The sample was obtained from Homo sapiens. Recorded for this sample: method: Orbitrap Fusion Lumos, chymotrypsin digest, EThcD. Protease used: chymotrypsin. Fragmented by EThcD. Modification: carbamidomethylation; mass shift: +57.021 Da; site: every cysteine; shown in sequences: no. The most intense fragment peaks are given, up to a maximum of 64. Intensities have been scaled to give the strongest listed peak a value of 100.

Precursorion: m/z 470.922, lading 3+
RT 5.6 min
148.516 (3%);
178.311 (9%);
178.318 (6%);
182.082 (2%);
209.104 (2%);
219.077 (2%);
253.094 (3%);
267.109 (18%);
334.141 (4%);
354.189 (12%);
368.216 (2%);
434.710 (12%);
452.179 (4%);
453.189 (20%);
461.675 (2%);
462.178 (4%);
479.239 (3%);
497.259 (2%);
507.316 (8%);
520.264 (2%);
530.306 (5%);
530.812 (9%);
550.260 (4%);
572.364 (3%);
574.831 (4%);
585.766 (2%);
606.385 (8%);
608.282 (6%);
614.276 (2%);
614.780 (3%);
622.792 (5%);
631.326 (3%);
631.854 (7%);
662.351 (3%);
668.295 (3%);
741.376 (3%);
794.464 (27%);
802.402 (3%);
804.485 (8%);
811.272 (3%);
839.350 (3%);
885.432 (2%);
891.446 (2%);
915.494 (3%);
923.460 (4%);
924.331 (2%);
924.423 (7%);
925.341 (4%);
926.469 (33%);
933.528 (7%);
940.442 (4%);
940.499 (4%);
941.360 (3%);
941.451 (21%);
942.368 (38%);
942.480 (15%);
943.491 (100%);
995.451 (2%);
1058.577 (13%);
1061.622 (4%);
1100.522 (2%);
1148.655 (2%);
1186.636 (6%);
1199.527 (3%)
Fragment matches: b2 (209.104) | c3 (354.189) | z4 (479.239) | c10 2+ (574.831) | z5 (608.282) | c11 2+ (631.854) | z11 2+ (662.351) | c7 (804.485) | c8 (933.528) | z9 (1058.577) | c9 (1061.622) | c10 (1148.655) | z10 (1186.636)
Interpretation: AHQKPPKEKSNF
P(correct): 90%
Modifications: none
Formula: C63H99N19O18
Intensity explained: 15%
Backbone bonds with an ion: 8 of 11
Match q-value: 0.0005
Protein: ATP-dependent 6-phosphofructokinase, liver type (PFKL, P17858)
Observed mass: 1409.744 Da